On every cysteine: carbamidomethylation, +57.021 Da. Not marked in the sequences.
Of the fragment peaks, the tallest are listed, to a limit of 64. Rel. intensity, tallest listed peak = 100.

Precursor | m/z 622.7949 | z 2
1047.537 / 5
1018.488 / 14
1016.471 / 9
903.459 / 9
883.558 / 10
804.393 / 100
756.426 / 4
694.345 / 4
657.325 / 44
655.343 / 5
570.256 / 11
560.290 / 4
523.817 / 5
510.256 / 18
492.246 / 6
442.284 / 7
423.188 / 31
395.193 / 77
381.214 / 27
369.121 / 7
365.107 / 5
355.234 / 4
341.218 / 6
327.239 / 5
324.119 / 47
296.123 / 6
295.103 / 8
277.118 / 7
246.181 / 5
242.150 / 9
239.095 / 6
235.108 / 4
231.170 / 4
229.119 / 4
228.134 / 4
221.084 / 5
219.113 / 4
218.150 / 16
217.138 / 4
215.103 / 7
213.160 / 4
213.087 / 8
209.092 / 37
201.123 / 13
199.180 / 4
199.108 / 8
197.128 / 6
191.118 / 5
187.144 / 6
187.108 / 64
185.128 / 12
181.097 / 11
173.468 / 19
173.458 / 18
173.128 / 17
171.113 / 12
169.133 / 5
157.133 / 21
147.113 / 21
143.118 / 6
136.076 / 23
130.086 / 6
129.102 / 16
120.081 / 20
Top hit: EPDVFFEYAK
Confidence: confident, 99%
Modified residues: none; Chemical formula: C60H81N11O18; Monoisotopic mass: 1243.5761 Da; Explained intensity: 61%; Cleavages seen: 8 of 9; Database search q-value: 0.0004; Precursor neutral mass: 1243.575 Da; Residues whose order the peaks leave open: E1-P2
Marked peaks:
1047.537 / 5 [unassigned]
1018.488 / 14 [y8]
1016.471 / 9 [unassigned]
903.459 / 9 [y7]
883.558 / 10 [unassigned]
804.393 / 100 [y6]
756.426 / 4 [unassigned]
694.345 / 4 [unassigned]
657.325 / 44 [y5]
655.343 / 5 [unassigned]
570.256 / 11 [b5-18]
560.290 / 4 [unassigned]
523.817 / 5 [unassigned]
510.256 / 18 [y4]
492.246 / 6 [y4-18]
442.284 / 7 [unassigned]
423.188 / 31 [b4-18]
395.193 / 77 [unassigned]
381.214 / 27 [y3]
369.121 / 7 [unassigned]
365.107 / 5 [unassigned]
355.234 / 4 [unassigned]
341.218 / 6 [unassigned]
327.239 / 5 [unassigned]
324.119 / 47 [b3-18]
296.123 / 6 [unassigned]
295.103 / 8 [unassigned]
277.118 / 7 [internal FE]
246.181 / 5 [unassigned]
242.150 / 9 [unassigned]
239.095 / 6 [unassigned]
235.108 / 4 [internal YA]
231.170 / 4 [unassigned]
229.119 / 4 [unassigned]
228.134 / 4 [unassigned]
221.084 / 5 [unassigned]
219.113 / 4 [unassigned]
218.150 / 16 [y2]
217.138 / 4 [unassigned]
215.103 / 7 [internal DV]
213.160 / 4 [unassigned]
213.087 / 8 [internal PD]
209.092 / 37 [b2-18]
201.123 / 13 [y2-17]
199.180 / 4 [unassigned]
199.108 / 8 [a2]
197.128 / 6 [unassigned]
191.118 / 5 [unassigned]
187.144 / 6 [unassigned]
187.108 / 64 [internal DV-28]
185.128 / 12 [unassigned]
181.097 / 11 [unassigned]
173.468 / 19 [unassigned]
173.458 / 18 [unassigned]
173.128 / 17 [unassigned]
171.113 / 12 [unassigned]
169.133 / 5 [unassigned]
157.133 / 21 [unassigned]
147.113 / 21 [y1]
143.118 / 6 [unassigned]
136.076 / 23 [Y immonium]
130.086 / 6 [y1-17]
129.102 / 16 [y1-18]
120.081 / 20 [F immonium]

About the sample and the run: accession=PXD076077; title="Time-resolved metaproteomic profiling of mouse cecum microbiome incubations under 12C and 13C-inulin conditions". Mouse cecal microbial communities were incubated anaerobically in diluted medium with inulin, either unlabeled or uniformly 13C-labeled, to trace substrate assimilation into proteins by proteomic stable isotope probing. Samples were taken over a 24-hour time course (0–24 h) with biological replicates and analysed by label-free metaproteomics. Proteins were cut into peptides with trypsin. Precursors were fragmented using HCD; instrument: Orbitrap Fusion.